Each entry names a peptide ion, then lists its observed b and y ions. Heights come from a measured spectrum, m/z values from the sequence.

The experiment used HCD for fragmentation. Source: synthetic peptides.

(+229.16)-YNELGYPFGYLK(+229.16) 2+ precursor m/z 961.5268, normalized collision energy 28
(376.2757 4700) [y1]
(393.2336 2300) [b1]
(477.2865 100) [y6^2]
(489.3598 1899) [y2]
(507.2765 1000) [b2]
(636.3190 3301) [b3]
(652.4232 600) [y3]
(709.4446 1600) [y4]
(749.4031 3000) [b4]
(765.4137 100) [y11^2]
(806.4246 2500) [b5]
(856.5130 300) [y5]
(953.5658 10000) [y6]
(969.4879 6201) [b6]
(1116.6292 600) [y7]
(1173.6505 1500) [y8]
(1213.6091 400) [b8]
(1270.6306 200) [b9]
(1286.7346 700) [y9]
(1415.7772 100) [y10]
(1433.6938 200) [b10]
(1529.8202 200) [y11]
(1546.7780 200) [b11]

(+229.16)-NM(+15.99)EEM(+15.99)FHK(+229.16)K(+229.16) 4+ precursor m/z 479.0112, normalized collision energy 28
(290.8690 3000) [y3^3]
(339.8918 1000) [y4^3]
(344.2131 1000) [b1]
(367.2704 5000) [y2^2]
(376.2757 3000) [y1]
(388.9036 3000) [y5^3]
(431.9178 2000) [y6^3]
(435.7999 10000) [y3^2]
(491.2485 2000) [b2]
(509.3341 8999) [y4^2]
(513.2563 1000) [b8^3]
(582.8518 5000) [y5^2]
(620.2911 3999) [b3]
(749.3337 3000) [b4]

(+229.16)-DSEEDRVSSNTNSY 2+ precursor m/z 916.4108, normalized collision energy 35
(182.0812 1500) [y1]
(269.1132 2300) [y2]
(345.1971 10000) [b1]
(383.1561 500) [y3]
(432.2292 1700) [b2]
(484.2038 300) [y4]
(530.7590 700) [b7^2]
(561.2718 3201) [b3]
(574.2751 800) [b8^2]
(598.2467 100) [y5]
(617.7911 700) [b9^2]
(674.8126 2300) [b10^2]
(685.2787 100) [y6]
(690.3144 3201) [b4]
(725.3364 1801) [b11^2]
(772.3108 100) [y7]
(782.3578 6299) [b12^2]
(805.3413 6201) [b5]
(825.8738 3701) [b13^2]
(871.3792 100) [y8]
(961.4424 500) [b6]
(1027.4803 3999) [y9]
(1060.5109 200) [b7]
(1142.5072 1300) [y10]
(1147.5428 100) [b8]
(1234.5750 200) [b9]
(1271.5498 700) [y11]
(1348.6178 200) [b10]
(1400.5924 300) [y12]
(1449.6655 100) [b11]
(1487.6245 2100) [y13]

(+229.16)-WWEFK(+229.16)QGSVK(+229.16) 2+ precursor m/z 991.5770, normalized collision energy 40
(376.2757 10000) [y1]
(416.2495 8701) [b1]
(475.3441 1899) [y2]
(562.3762 1500) [y3]
(602.3289 3301) [b2]
(619.3976 4600) [y4]
(626.3949 1200) [y7^2]
(731.3714 7300) [b3]
(747.4562 2400) [y5]
(878.4398 3000) [b4]
(1104.7141 1500) [y6]
(1235.6978 2300) [b5]
(1251.7825 2400) [y7]
(1380.8251 1000) [y8]
(1507.8098 900) [b8]
(1566.9044 1400) [y9]

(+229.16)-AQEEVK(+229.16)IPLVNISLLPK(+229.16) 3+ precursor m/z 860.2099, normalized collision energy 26
(376.2757 2222) [y1]
(473.3285 10000) [y2]
(572.3423 2222) [b6^2]
(586.4125 1111) [y3]
(628.8843 5557) [b7^2]
(733.9528 3333) [b9^2]
(783.4870 2222) [b10^2]
(786.5287 2222) [y5]
(840.5084 3333) [b11^2]
(897.0505 2222) [b12^2]
(940.5665 2222) [b13^2]
(997.1085 1111) [b14^2]
(1013.6556 1111) [y7]
(1053.6505 2222) [b15^2]
(1322.8608 2222) [y10]

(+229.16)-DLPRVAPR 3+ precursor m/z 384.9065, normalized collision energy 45
(175.1190 3401) [y1]
(272.1717 1600) [y2]
(343.2088 1400) [y3]
(345.1971 10000) [b1]
(348.2192 500) [y6^2]
(356.2212 2200) [b4^2]
(404.7612 700) [y7^2]
(405.7554 400) [b5^2]
(442.2773 2100) [y4]
(458.2812 3101) [b2]
(695.4311 200) [y6]